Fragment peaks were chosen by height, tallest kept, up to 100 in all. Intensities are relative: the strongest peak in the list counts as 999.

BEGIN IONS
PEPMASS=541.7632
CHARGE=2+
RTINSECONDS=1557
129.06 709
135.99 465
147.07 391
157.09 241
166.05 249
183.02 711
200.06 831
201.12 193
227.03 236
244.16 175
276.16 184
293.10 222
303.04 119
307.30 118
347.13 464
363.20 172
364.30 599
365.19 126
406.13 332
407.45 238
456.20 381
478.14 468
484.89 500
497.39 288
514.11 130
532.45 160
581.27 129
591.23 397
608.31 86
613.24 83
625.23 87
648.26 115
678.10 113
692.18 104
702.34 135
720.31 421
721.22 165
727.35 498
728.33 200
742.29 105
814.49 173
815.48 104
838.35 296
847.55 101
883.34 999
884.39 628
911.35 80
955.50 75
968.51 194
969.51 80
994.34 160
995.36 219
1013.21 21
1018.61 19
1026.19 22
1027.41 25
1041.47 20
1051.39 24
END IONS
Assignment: AQYELMAEK (secure)
Mods: none
Calculated mass: 1081.5114 Da
Explained intensity: 49%
Cleavages seen: 7 of 8
Measured neutral mass: 1081.512 Da
Peak assignments:
y1	147.07
y2	276.16
y3	347.13
y4	478.14
y5	591.23
y6	720.31
y7	883.34
b2	200.06
b3	363.20
y1-H2O	129.06
y6-H2O	702.34
b2-NH3	183.02
imm(Y)	135.99
y6 M+1	721.22
y7 M+1	884.39

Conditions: The sample analysed here came from Xenopus laevis. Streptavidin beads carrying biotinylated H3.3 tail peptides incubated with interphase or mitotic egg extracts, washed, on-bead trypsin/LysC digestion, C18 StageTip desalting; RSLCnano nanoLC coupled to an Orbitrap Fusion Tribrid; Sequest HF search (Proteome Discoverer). Experimental condition: material: egg extract; extract: biotinylated H3.3 N-terminal tail peptide pull-down, streptavidin beads. Digestion was done with trypsin. Fragmentation by HCD. Low-resolution MS/MS; allow 0.5 m/z on fragment masses.